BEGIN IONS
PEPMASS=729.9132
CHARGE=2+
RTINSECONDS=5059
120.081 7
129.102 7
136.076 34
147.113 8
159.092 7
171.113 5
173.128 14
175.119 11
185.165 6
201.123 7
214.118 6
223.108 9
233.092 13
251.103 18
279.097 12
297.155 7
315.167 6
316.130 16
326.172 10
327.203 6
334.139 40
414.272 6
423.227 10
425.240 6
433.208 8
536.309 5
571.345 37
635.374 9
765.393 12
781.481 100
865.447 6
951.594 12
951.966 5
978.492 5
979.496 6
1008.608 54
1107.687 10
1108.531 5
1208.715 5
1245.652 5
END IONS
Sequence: YSTVGGIPLPDLVK
Confidence: confident
Elemental formula: C68H111N15O20
Theoretical neutral mass: 1457.8130 Da
Mass error: -0.8 ppm
Share of listed intensity explained: 79%
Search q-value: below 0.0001
Taxon: Paracoccus denitrificans
Observed mass: 1457.812 Da
Residues the ladder does not order: Y1-S2, G6-I7, P8-L9, P10-V13
Fragment annotation:
m/z 781.481: y7
m/z 1008.608: y10
m/z 334.139: b3-H2O
m/z 571.345: y5
m/z 136.076: imm(Y)
m/z 251.103: b2
m/z 173.128: internal TV-CO
m/z 233.092: b2-H2O
m/z 951.594: y9
m/z 1107.687: y11
m/z 326.172: internal LPD
m/z 423.227: internal PLPD
m/z 635.374: internal PLPDLV
m/z 223.108: a2
m/z 147.113: y1
m/z 433.208: b4-H2O
m/z 201.123: internal TV
m/z 129.102: y1-H2O
m/z 214.118: internal VGG
m/z 327.203: internal VGGI
m/z 315.167: internal TVGG
m/z 425.240: internal PDLV
m/z 1208.715: y12
m/z 171.113: internal GI
m/z 536.309: internal PLPDL

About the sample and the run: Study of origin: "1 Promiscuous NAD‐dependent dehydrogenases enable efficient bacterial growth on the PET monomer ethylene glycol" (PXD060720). Source organism: Paracoccus denitrificans SD1. The peptides come from proteins digested with trypsin. Precursors were fragmented using HCD; instrument: Orbitrap Exploris 480.